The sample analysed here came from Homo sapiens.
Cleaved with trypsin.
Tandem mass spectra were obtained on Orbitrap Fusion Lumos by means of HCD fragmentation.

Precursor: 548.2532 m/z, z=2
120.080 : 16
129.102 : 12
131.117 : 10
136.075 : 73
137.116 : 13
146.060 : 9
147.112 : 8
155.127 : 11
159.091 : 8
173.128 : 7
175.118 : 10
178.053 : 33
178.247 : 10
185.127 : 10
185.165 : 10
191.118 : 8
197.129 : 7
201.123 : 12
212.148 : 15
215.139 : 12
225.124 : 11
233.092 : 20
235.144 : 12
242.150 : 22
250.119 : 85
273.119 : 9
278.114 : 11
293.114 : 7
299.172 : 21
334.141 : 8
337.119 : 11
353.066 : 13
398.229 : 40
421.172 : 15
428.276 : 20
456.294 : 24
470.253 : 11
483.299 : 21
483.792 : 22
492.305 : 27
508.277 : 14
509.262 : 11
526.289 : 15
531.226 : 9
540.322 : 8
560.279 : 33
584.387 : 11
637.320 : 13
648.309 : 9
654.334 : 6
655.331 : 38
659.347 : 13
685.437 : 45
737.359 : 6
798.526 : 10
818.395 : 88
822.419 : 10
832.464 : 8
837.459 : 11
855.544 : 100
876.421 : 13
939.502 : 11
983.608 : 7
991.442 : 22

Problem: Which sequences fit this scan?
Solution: NYYEQWGK[Label:13C(6)15N(2)]
Probability correct: 99%
Next best: none

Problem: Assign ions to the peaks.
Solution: [(136.075, "immonium Y"), (137.116, "y1-H2O"), (155.127, "y1"), (159.091, "immonium W"), (212.148, "y2"), (250.119, "a2"), (278.114, "b2"), (398.229, "y3"), (421.172, "YEQ internal"), (508.277, "y4-H2O"), (509.262, "y4-NH3"), (526.289, "y4"), (637.320, "y5-H2O"), (655.331, "y5"), (818.395, "y6")]

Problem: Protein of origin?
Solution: Heterogeneous nuclear ribonucleoproteins A2/B1 (HNRNPA2B1, P22626), residues 39 to 46.

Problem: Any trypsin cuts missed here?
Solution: No, none.